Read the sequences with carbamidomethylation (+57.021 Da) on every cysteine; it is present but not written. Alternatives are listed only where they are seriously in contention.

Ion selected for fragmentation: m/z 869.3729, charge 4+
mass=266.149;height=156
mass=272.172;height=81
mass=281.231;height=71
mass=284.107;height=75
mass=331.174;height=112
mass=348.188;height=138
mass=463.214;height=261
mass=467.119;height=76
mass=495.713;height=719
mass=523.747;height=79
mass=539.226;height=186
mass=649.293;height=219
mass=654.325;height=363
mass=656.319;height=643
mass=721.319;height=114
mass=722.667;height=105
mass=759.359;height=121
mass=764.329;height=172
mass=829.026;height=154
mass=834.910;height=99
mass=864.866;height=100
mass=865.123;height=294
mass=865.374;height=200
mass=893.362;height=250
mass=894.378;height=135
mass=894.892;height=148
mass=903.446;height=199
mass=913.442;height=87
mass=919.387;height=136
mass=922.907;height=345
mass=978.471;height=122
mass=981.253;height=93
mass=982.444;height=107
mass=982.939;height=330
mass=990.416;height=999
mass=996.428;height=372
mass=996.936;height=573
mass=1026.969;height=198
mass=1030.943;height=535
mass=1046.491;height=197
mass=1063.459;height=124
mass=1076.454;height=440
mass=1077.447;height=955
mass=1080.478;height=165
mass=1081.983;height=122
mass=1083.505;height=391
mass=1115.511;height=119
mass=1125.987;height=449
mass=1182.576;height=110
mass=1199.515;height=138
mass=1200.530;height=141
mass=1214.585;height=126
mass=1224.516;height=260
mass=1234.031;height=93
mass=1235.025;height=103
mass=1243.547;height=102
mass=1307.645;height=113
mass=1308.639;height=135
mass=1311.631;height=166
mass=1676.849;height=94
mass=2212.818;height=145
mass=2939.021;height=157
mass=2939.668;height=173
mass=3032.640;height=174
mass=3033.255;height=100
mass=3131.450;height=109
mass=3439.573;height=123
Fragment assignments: 348.188 = y4, 463.214 = y5 +N[+0.9840], 649.293 = y6 +W, 764.329 = y7 +D, 893.362 = y8 +E, 990.416 = y9 +P, 495.713 = y9^2+, 1077.447 = y10 +S, 539.226 = y10^2+, 1224.516 = y11 +F, 919.387 = b8, 1115.511 = b10 +PV, 894.378 = b15^2+, 922.907 = b16^2+ +G, 996.428 = b17^2+ +F, 1076.454 = b18^2+ +C, 1125.987 = b19^2+ +V, 1199.515 = b20^2+ +F, 829.026 = b21^3+ +S, 1234.031 = b21-H2O^2+, 864.866 = p-H2O^4+, 865.123 = p-NH3^4+, 865.374 = p-NH3^4+ M+1, 996.936 = b17^2+ M+1
Candidate sequences:
* DSIDSTHYPVFHQMEGFCVFSPEDWN[+0.9840]GSGK	very likely, 90%
Elemental formula: C154H212N38O51S2; Bonds covered: 14 of 29; Precursor neutral mass: 3473.462 Da; Residues whose order the peaks leave open: D1-Y8, P9-V10, F11-E15, G27-K30

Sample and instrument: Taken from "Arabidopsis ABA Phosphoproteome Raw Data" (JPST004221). This sample is of Arabidopsis thaliana origin. Phosphopeptides enriched by HAMMOC (hydroxy acid-modified metal oxide chromatography); label-free quantification by data-dependent acquisition on a Q Exactive. Sample conditions: strain: Col-0; genotype: wild type; material: shoot; treatment: abscisic acid (ABA); dose: 50 µM; time: 90 min; extract: phosphopeptide enrichment (HAMMOC). Digestion of the proteins employed trypsin. Instrument = Q Exactive; fragmentation = HCD.